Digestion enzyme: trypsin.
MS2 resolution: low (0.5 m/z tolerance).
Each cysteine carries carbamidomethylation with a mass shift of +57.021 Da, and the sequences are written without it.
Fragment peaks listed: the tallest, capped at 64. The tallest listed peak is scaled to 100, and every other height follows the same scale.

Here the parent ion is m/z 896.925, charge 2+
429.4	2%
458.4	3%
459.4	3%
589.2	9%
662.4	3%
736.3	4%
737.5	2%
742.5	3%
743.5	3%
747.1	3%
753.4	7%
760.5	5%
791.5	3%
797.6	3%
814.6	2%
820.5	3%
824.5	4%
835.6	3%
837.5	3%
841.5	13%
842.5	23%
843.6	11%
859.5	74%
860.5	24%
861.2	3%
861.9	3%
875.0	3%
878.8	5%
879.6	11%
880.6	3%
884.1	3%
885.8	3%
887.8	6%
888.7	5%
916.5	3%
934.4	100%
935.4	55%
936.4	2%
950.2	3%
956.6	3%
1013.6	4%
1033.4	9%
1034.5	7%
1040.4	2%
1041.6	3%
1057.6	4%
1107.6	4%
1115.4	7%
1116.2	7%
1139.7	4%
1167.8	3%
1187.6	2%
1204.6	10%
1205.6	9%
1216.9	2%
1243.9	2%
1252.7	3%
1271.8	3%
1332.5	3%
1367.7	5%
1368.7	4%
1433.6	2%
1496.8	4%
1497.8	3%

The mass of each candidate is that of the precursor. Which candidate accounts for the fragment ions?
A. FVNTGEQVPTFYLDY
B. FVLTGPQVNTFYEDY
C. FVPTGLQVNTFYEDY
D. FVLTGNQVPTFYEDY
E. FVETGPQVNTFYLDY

FVLTGNQVPTFYEDY, option D. The number of matched b and y ions is 2 for A, 12 for B, 10 for C, 14 for D and 3 for E.

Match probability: 0.99
Assigned peaks: 589.2 -> y4 | 736.3 -> y5 | 742.5 -> b7-18 | 743.5 -> b7-17 | 760.5 -> b7 | 837.5 -> y6 | 841.5 -> b8-18 | 842.5 -> b8-17 | 843.6 -> b8-17+i | 859.5 -> b8 | 860.5 -> b8+i | 916.5 -> y7-18 | 934.4 -> y7 | 935.4 -> y7+i | 956.6 -> b9 | 1033.4 -> y8 | 1034.5 -> y8+i | 1057.6 -> b10 | 1187.6 -> b11-17 | 1204.6 -> b11 | 1205.6 -> b11+i | 1332.5 -> y11 | 1367.7 -> b12 | 1368.7 -> b12+i | 1433.6 -> y12 | 1496.8 -> b13 | 1497.8 -> b13+i